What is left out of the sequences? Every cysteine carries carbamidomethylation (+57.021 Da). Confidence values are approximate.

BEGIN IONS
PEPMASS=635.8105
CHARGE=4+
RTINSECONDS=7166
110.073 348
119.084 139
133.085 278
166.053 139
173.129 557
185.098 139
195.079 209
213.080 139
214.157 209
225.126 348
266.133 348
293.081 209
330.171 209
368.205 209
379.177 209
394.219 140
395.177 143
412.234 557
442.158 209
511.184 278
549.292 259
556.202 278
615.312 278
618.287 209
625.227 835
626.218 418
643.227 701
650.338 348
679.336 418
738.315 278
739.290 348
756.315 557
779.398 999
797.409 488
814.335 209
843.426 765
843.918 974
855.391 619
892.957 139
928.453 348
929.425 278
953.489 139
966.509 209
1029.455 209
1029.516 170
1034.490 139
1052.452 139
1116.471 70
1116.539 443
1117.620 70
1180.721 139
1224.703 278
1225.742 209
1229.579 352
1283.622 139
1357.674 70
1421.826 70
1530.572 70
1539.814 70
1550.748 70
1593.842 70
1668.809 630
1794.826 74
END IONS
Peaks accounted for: 412.234 [y3], 549.292 [y4], 650.338 [y5], 797.409 [y6], 928.453 [y7], 1116.539 [y9], 615.312 [y10^2], 1357.674 [y11], 679.336 [y11^2], 779.398 [y13^2], 843.426 [y14^2], 892.957 [y15^2], 442.158 [b4], 556.202 [b6], 643.227 [b7], 756.315 [b8], 855.391 [b9], 394.219 [y3-H2O], 1668.809 [y14-NH3], 195.079 [b2-NH3], 625.227 [b7-H2O], 626.218 [b7-NH3], 738.315 [b8-H2O], 739.290 [b8-NH3], 1052.452 [b11-H2O], 110.073 [Imm-H]
Shortlist:
#1 NPDDGGSIVQSLQISTMFTHHQK: 70%
#2 PNDDGGSIVQSLQISTMFTHHQK: 25%
Two adjacent residues could be the other way round.
Precursor neutral mass: 2539.213 Da

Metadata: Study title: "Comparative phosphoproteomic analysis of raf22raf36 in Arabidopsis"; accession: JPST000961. Source species: Arabidopsis thaliana. The digesting enzyme was trypsin. Acquisition was done on TripleTOF 5600.